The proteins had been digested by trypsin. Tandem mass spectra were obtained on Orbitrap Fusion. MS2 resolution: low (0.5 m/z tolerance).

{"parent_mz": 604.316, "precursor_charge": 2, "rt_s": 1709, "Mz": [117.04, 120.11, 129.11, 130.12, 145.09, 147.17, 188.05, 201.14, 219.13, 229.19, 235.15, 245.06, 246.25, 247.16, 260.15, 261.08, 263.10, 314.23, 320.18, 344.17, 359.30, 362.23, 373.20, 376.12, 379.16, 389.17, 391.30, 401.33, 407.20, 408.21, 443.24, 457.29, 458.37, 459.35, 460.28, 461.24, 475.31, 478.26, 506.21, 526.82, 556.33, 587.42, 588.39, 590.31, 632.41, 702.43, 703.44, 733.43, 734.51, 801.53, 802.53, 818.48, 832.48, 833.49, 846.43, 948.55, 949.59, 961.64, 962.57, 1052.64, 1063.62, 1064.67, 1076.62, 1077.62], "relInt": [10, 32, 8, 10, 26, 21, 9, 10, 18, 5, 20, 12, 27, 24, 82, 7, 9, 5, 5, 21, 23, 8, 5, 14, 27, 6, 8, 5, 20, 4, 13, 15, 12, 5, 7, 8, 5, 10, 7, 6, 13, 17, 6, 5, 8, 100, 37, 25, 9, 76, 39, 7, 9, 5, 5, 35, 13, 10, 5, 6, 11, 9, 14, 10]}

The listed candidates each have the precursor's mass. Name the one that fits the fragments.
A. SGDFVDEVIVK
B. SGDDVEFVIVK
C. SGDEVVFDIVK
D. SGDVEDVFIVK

A, peptide SGDFVDEVIVK. Matching the b and y ions to the spectrum gives 15 for A, 11 for B, 11 for C and 10 for D.

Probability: 99%
Peaks accounted for: 147.17 y1 +K, 246.25 y2 +V, 359.30 y3 +I, 458.37 y4 +V, 587.42 y5 +E, 702.43 y6 +D, 801.53 y7 +V, 401.33 y7^2, 948.55 y8 +F, 1063.62 y9 +D, 145.09 b2 +SG, 260.15 b3 +D, 407.20 b4 +F, 506.21 b5 +V, 129.11 y1-H2O, 130.12 y1-NH3, 229.19 y2-NH3, 389.17 b4-H2O, 117.04 a2, 379.16 a4, 478.26 a5, 120.11 imm(F), 408.21 b4+i, 459.35 y4+i, 588.39 y5+i, 703.44 y6+i, 802.53 y7+i, 949.59 y8+i, 1064.67 y9+i